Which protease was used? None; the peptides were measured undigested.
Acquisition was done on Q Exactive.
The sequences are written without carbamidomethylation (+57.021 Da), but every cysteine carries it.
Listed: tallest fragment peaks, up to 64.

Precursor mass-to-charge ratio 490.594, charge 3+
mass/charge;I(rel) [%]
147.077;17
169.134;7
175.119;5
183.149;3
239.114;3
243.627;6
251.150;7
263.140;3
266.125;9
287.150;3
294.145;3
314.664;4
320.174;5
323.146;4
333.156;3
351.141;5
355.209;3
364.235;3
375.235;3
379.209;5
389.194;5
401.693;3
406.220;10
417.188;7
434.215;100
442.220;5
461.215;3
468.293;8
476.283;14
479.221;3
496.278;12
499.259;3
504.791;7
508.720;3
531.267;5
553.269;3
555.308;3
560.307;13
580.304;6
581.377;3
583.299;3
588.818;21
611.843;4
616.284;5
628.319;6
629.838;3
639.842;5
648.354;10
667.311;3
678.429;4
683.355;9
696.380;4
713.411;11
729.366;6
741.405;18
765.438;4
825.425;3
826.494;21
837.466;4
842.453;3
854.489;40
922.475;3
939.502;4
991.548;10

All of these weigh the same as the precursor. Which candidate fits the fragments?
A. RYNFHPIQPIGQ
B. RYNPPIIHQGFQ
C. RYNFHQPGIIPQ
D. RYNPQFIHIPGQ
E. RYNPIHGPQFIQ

B - RYNPPIIHQGFQ. b and y ions matched: 3 for A, 18 for B, 3 for C, 6 for D and 5 for E.

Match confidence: 99%
Matched peaks: b3 434.215, b7 854.489, b10^2+ 588.818, a7 826.494, b6 741.405, y1 147.077, b9^2+ 560.307, b8^2+ 496.278, a6 713.411, a3 406.220, b8 991.548, int(HQ) 266.125, int(IH) 251.150, b3-NH3 417.188, b5 628.319, b10-NH3^2+ 580.304, y6 729.366, b2 320.174, y5 616.284, b4 531.267, int(IHQ) 379.209, y8 939.502, int(HQG) 323.146, b5^2+ 314.664, b7-NH3 837.466, y7-NH3 825.425, y7 842.453, y3-H2O 333.156, y8-NH3 922.475, y2 294.145, int(IIH) 364.235, y4 479.221, y4-H2O 461.215